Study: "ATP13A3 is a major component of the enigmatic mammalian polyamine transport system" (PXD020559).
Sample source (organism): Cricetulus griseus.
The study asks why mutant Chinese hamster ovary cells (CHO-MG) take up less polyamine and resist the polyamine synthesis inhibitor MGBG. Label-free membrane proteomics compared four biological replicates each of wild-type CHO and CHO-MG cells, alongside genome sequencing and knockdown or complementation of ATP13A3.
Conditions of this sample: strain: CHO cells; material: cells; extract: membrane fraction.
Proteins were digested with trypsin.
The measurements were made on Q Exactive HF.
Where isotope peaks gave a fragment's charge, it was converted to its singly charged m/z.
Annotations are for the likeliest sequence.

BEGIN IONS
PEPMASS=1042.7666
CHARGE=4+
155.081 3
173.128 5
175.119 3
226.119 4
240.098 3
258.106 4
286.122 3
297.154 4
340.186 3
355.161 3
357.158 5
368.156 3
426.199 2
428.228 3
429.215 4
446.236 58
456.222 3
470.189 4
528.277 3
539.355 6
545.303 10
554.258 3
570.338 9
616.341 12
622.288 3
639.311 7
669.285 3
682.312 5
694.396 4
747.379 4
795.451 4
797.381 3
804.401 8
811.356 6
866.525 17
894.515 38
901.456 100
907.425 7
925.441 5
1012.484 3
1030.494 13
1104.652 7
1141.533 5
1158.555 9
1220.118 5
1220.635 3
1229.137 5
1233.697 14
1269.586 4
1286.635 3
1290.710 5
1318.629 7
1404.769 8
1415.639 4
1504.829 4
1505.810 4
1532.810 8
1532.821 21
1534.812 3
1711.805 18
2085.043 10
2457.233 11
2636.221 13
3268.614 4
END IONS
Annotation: y1 +R (175.119) | y4 +PSS (446.236) | y5 +V (545.303) | y6 +A (616.341) | y7 +M (747.379) | y8 +G (804.401) | y9 +P (901.456) | y10 +E (1030.494) | y11 +Q (1158.555) | y12 +Q (1286.635) | y13 +E (1415.639) | y16 +PAQ (1711.805) | y21^2 (1141.533) | y24 +PQE (2636.221) | y24^2 (1318.629) | b5 (570.338) | b7 +PQ (795.451) | b8 +V (894.515) | b10 +PL (1104.652) | b11 +E (1233.697) | b12 +G (1290.710) | b13 +N (1404.769) | b14 +Q (1532.821) | b22 (2457.233) | b22^2 (1229.137) | y4-H2O (428.228) | y4-NH3 (429.215) | y5-NH3 (528.277) | y10-H2O (1012.484) | y12-NH3 (1269.586) | b3-H2O (297.154) | b22-H2O^2 (1220.118) | b22-NH3^2 (1220.635) | a2 (173.128) | a8 (866.525) | a14 (1504.829) | PG internal (155.081) | PQ internal (226.119) | QE-H2O internal (240.098) | QE internal (258.106) | PGM internal (286.122) | PLE internal (340.186) | PQE internal (355.161) | PGMA internal (357.158) | PAQE internal (426.199) | PGMAV internal (456.222) | PQED internal (470.189) | PAQEQ internal (554.258) | PLEGNQ internal (639.311) | PQEDAQ internal (669.285) | PAQEQQ internal (682.312) | a14 iso1 (1505.810)
Suggested sequence: TVNVRPQVPLEGNQPQEDAQKQPAQEQQEPGMAVPSSR
Probability correct: 0.99
Monoisotopic mass: 4167.0403 Da
Mass error: -0.7 ppm
Bonds covered: 21 of 37
Species: Cricetulus griseus
Precursor neutral mass: 4167.037 Da